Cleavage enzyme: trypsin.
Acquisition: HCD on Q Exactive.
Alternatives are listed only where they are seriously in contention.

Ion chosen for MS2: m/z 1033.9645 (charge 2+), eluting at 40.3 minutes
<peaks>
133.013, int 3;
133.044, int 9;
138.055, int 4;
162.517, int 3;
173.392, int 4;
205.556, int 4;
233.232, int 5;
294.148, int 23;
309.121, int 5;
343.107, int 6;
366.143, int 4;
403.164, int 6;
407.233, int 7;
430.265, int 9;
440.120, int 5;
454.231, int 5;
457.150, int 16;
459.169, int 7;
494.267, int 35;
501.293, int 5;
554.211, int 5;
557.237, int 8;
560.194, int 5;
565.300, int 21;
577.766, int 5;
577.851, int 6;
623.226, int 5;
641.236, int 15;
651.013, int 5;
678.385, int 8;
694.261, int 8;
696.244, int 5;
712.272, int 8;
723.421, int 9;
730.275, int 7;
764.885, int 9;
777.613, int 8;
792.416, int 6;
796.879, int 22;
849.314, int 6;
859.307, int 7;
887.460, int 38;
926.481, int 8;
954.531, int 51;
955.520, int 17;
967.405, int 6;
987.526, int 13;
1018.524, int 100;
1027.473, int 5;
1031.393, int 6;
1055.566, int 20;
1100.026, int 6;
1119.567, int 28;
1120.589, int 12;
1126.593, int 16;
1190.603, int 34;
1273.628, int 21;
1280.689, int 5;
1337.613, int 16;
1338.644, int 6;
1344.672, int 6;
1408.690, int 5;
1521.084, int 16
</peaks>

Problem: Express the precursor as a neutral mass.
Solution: A neutral mass of 2065.914 Da follows from (m/z − 1.00728) × 2.

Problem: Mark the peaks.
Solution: Imm-C(cam) 133.04, y2+ 294.15, b3-H2O+ 343.11, int. PSAM(+15.99) 403.16, y3+ 407.23, y4-CH4SO+ 430.27, int. PENL 454.23, b5-H2O+ 457.15, y4+ 494.27, b6-H2O+ 554.21, y5+ 565.30, b7-H2O+ 641.24, y6+ 678.39, b8-H2O+ 712.27, b8+ 730.28, y15-CH4SO++ 764.89, y7+ 792.42, y15++ 796.88, b9-H2O+ 859.31, y9+ 1018.52, b11-H2O+ 1031.39, y10-CH4SO+ 1055.57, y10+ 1119.57, y11+ 1190.60, y13-CH4SO+ 1344.67, y13+ 1408.69

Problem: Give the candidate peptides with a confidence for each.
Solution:
1) EAC(+57.02)GGPSAM(+15.99)ATPENLASLM(+15.99)K	near certain, 99%